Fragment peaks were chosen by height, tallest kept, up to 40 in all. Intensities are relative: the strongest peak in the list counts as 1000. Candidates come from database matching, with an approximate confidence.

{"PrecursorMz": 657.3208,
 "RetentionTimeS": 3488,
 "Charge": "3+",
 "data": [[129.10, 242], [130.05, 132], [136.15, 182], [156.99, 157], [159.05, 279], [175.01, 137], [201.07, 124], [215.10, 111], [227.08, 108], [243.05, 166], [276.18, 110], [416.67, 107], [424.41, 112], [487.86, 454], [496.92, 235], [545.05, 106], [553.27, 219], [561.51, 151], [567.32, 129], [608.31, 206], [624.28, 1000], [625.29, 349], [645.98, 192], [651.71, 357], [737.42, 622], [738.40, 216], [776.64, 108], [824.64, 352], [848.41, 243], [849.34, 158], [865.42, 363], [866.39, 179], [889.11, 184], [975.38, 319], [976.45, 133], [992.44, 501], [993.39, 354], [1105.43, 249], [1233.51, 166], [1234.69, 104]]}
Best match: QENRYWDIQIGYQTR, probability 99%
Modified residues: none | Chemical formula: C87H128N26O27 | Calculated mass: 1968.9442 Da | Mass error: -1.9 ppm | Backbone bonds with an ion: 7 of 14 | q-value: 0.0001 | Protein match: Thrombospondin type-1 domain-containing protein 7A (Thsd7a, Q69ZU6) | Protein positions: 301-315 | Organism: Mus musculus | Measured neutral mass: 1968.941 Da | Residues the ladder does not order: Q1-D7, Y12-Q13
Fragment matches:
624.28  y5
737.42  y6
992.44  b7
487.86  b7-H2O++
865.42  y7
993.39  b7 iso1
625.29  y5 iso1
159.05  imm. W
1105.43  b8
496.92  b7++
553.27  b8++
738.40  y6 iso1
608.31  b9-H2O++
136.15  imm. Y
866.39  y7 iso1
1233.51  b9
156.99  y1-H2O
175.01  y1
567.32  y4
424.41  y7-H2O++
276.18  y2
1234.69  b9 iso1

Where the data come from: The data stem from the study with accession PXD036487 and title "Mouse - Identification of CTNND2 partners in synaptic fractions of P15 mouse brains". Source organism: Mus musculus. Recorded for this sample: strain: Swiss; material: brain synaptic membrane fraction; time: postnatal day 15. Digestion: trypsin. Acquired on Orbitrap Fusion with HCD. MS2 resolution: low (0.5 m/z tolerance).